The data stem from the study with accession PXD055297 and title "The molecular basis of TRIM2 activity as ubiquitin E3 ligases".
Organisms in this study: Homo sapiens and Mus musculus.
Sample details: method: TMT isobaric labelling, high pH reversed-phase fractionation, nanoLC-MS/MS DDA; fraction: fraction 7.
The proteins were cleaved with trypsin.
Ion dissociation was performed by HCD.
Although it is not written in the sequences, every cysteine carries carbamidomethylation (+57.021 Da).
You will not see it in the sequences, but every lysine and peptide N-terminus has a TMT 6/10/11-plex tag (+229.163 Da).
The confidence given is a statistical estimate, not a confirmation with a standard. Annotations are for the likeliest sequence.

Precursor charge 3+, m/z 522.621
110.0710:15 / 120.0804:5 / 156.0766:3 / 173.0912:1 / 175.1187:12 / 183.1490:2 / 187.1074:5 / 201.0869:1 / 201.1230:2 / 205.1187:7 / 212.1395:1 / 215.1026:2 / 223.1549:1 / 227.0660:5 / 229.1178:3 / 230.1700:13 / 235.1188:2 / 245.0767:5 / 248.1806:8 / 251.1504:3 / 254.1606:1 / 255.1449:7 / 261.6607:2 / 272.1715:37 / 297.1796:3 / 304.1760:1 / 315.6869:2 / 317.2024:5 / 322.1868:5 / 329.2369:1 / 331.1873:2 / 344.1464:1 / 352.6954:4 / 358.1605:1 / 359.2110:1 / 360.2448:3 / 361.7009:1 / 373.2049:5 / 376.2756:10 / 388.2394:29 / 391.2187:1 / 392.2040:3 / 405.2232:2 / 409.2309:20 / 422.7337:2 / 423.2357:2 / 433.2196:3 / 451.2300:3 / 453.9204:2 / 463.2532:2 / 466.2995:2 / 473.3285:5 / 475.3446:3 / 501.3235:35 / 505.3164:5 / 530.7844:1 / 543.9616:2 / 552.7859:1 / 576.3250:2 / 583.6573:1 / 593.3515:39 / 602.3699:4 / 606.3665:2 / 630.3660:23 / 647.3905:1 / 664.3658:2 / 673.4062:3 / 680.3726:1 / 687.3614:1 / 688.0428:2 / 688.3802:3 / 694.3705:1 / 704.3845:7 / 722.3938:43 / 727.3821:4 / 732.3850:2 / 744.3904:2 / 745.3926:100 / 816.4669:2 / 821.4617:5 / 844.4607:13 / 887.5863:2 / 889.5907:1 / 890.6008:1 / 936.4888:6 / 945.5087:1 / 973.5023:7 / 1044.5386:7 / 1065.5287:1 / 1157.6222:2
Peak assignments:
m/z 175.1187: y1+
m/z 272.1715: y2+
m/z 409.2309: y3+
m/z 205.1187: y3++
m/z 261.6607: y4++
m/z 593.3515: y5+
m/z 297.1796: y5++
m/z 722.3938: y6+
m/z 361.7009: y6++
m/z 821.4617: y7+
m/z 936.4888: y8+
m/z 1065.5287: y9+
m/z 317.2024: b1+
m/z 388.2394: b2+
m/z 501.3235: b3+
m/z 630.3660: b4+
m/z 745.3926: b5+
m/z 844.4607: b6+
m/z 973.5023: b7+
m/z 1044.5386: b8+
m/z 1157.6222: b9+
m/z 254.1606: y2-H2O+
m/z 255.1449: y2-NH3+
m/z 391.2187: y3-H2O+
m/z 392.2040: y3-NH3+
m/z 576.3250: y5-NH3+
m/z 704.3845: y6-H2O+
m/z 352.6954: y6-H2O++
m/z 727.3821: b5-H2O+
m/z 687.3614: b11-H2O++
m/z 360.2448: a2+
m/z 473.3285: a3+
m/z 602.3699: a4+
m/z 816.4669: a6+
m/z 945.5087: a7+
m/z 173.0912: EA-CO internal
m/z 187.1074: DV-CO internal
m/z 201.0869: EA internal
m/z 201.1230: VE-CO internal
m/z 215.1026: DV internal
m/z 223.1549: LH-CO internal
m/z 227.0660: ED-H2O internal
m/z 229.1178: VE internal
m/z 235.1188: HP internal
m/z 245.0767: ED internal
m/z 251.1504: LH internal
m/z 322.1868: ALH internal
m/z 344.1464: EDV internal
m/z 358.1605: LED internal
m/z 451.2300: EALH internal
m/z 110.0710: imm H
m/z 230.1700: tag ion
Assignment: SALEDVEALHPR
ID confidence: very high, 99%
Modified residues: only the fixed ones; Formula: C65[13C]4H113N18[15N]O22; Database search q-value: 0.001; Termini: one end was not made by the enzyme; Residues the ladder does not order: none